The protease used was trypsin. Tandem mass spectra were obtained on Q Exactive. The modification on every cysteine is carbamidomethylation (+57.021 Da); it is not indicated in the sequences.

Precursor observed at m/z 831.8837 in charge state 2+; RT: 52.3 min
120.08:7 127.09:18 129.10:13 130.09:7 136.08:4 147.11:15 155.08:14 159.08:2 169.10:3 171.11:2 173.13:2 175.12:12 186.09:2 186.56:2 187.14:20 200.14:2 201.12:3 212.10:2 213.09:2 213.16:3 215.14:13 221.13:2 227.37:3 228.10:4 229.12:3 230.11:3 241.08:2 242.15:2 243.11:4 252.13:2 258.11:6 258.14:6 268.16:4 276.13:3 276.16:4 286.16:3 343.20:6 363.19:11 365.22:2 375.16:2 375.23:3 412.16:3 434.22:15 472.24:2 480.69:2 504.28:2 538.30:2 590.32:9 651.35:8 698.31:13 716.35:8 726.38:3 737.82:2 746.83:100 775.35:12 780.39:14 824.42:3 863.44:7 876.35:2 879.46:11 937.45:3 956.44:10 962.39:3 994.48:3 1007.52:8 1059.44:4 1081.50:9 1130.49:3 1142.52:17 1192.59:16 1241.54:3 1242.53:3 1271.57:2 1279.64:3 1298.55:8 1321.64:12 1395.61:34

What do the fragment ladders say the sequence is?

Precursor: m/z 831.8837; charge: 2+; neutral mass: 1661.753 Da.

Here is the y series, read from the C-terminus and starting from water plus a proton (19.018):
y1 147.11: +128.09 = K
y2 276.16: +129.05 = E
y3 363.19: +87.03 = S
y4 434.22: +71.03 = A
y? 590.32: +156.10 = a gap, perhaps R, or G + V
y? 863.44: +273.12 = a gap, perhaps C(+57.02) + L/I, or S + W
y? 994.48: +131.04 = M
y? 1081.50: +87.02 = S
y? 1241.54: +160.04 = C(+57.02)
y? 1298.55: +57.01 = G
y? 1395.61: +97.06 = P
From the final y ion to the full peptide (MH+): 267.15 = an unread stretch

Beginning at a proton (1.007), read the b ions from the N-terminus:
b2 171.11: +170.10 = a gap, perhaps A + V, or G + L/I
b3 268.16: +97.05 = P
b4 365.22: +97.06 = P
b? 1130.49: +765.27 = an unread stretch

b 1130.49 plus y 590.32 differs from the neutral mass plus two protons by 57.04 = G
b 1130.49 plus y 434.22 differs from the neutral mass plus two protons by 99.06 = V

That gives {170.10}PPGCSM{273.12}GVASEK; these steps do not settle the rest.

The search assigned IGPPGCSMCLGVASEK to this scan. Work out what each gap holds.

IG weighs 170.106, for the gap of 170.10.
C[Carbamidomethyl]L weighs 273.115, for the gap of 273.12.
The whole peptide comes to 1661.758 Da, against 1661.753 measured.

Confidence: 0.99
Ion assignments: int GP-CO = 127.09 | y1-H2O = 129.10 | y1-NH3 = 130.09 | y1 = 147.11 | int GP = 155.08 | int AS = 159.08 | b2 = 171.11 | int GPP = 252.13 | y2-H2O = 258.14 | b3 = 268.16 | y2 = 276.16 | y3 = 363.19 | b4 = 365.22 | y4 = 434.22 | y6 = 590.32 | y13(2+) = 698.31 | y14-H2O(2+) = 737.82 | y14(2+) = 746.83 | y15(2+) = 775.35 | y8 = 863.44 | y9 = 994.48 | y10 = 1081.50 | b11 = 1130.49 | y11 = 1241.54 | y12 = 1298.55 | y13 = 1395.61
Likely interfering peptide: TLQEGQQVEFEVTR [z=2] - y1 = 175.12 | b2 = 215.14 | b3 = 343.20 | y3 = 375.23 | b4 = 472.24 | y4 = 504.28 | y5 = 651.35 | y6 = 780.39 | y7 = 879.46 | y8 = 1007.52 | y11 = 1321.64